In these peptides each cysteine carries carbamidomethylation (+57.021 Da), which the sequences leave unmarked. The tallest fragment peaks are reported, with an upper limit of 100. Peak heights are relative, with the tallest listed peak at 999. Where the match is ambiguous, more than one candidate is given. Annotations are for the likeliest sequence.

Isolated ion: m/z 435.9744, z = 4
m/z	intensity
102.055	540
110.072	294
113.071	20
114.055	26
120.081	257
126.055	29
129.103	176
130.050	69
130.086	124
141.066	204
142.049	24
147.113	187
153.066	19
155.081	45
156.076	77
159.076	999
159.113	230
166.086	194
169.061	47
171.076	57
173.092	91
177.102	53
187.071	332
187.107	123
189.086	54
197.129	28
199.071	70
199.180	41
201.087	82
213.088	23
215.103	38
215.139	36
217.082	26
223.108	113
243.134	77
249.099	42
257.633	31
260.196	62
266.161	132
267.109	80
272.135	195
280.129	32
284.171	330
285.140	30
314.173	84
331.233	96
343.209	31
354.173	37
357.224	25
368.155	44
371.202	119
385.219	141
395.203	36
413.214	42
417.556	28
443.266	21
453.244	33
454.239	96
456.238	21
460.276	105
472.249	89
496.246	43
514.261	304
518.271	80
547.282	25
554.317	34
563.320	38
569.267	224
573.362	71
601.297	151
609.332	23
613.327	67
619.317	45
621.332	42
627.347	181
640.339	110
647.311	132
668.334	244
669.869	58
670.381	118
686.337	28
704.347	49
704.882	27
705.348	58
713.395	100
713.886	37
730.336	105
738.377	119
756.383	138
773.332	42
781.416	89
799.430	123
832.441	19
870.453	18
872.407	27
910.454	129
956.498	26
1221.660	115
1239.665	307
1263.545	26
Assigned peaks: 147.113 y1 +K; 284.171 y2 +H; 413.214 y3 +E; 514.261 y4 +T; 257.633 y4(2+); 627.347 y5 +L; 314.173 y5(2+); 756.383 y6 +E; 1239.665 y10; 669.869 y11(2+) +V; 713.395 y12(2+) +S; 187.071 b2 +DA; 773.332 b7; 872.407 b8 +V; 129.103 y1-18; 130.086 y1-17; 266.161 y2-18; 395.203 y3-18; 496.246 y4-18; 609.332 y5-18; 738.377 y6-18; 554.317 y9-17(2+); 1221.660 y10-18; 704.882 y12-17(2+); 169.061 b2-18; 159.076 a2; 368.155 int(TEH); 371.202 int(VDR); 102.055 E immonium; 110.072 H immonium
Candidate: DAESVDRVLELTEHK, 99%
Modifications: none
Formula: C73H121N21O28
Calculated monoisotopic mass: 1739.8690 Da
Matched intensity: 49%
Cleavages seen: 12 of 14
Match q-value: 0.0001
From protein: Heterogeneous nuclear ribonucleoprotein D-like isoform X1 (hnrnpdl, A0AC58GJC7)
Position in protein: 80-94
Precursor neutral mass: 1739.868 Da
Stretches of unproven order: D1-A2, D6-R7

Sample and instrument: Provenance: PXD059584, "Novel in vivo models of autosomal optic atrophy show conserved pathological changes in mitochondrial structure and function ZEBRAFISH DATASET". The sample was sourced from Danio rerio. Experimental condition: material: larval heads. Enzyme used for proteolysis: trypsin. Data were collected on Q Exactive. These are deconvoluted peaks, so an ion of higher charge, the precursor included, can appear at its 1+ m/z.